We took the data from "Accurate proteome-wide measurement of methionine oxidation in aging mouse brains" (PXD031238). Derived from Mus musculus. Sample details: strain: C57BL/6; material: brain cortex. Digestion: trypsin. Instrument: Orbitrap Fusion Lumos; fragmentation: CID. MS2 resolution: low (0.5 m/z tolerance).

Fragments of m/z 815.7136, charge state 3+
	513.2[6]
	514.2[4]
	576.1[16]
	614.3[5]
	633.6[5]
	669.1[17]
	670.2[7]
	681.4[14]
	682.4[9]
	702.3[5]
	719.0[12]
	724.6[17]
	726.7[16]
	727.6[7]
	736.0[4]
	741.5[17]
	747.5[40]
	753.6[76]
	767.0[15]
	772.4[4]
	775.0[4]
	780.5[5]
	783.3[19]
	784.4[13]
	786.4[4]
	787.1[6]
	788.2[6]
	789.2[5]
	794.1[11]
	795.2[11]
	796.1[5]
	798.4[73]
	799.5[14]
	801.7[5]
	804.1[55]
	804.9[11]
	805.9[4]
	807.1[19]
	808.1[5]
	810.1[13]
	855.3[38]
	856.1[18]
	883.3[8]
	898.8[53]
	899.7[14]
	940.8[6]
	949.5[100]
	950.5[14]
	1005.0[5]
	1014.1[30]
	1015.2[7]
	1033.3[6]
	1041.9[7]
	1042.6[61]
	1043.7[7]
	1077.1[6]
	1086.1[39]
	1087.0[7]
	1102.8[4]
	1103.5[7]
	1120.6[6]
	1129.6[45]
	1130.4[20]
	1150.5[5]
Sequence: STSSGETSSGLDADGHFKPSPQPR
Confidence: strong
Other possibilities: none found
PTMs: none | Chemical formula: C101H157N31O40 | Calculated mass: 2444.1204 Da | Precursor error: -0.6 ppm | Explained intensity: 17% | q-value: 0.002 | Source protein: Microtubule-associated protein 9 (Map9, Q3TRR0) | Location: 158-181 | Taxon: Mus musculus | Precursor neutral mass: 2444.119 Da
Peak assignments:
* 576.1 = y(10)++
* 669.1 = y(12)++
* 681.4 = y(6)+
* 726.7 = y(13)++
* 783.3 = y(14)++
* 855.3 = y(16)++
* 883.3 = b(18)++
* 898.8 = y(17)++
* 1150.5 = y(10)+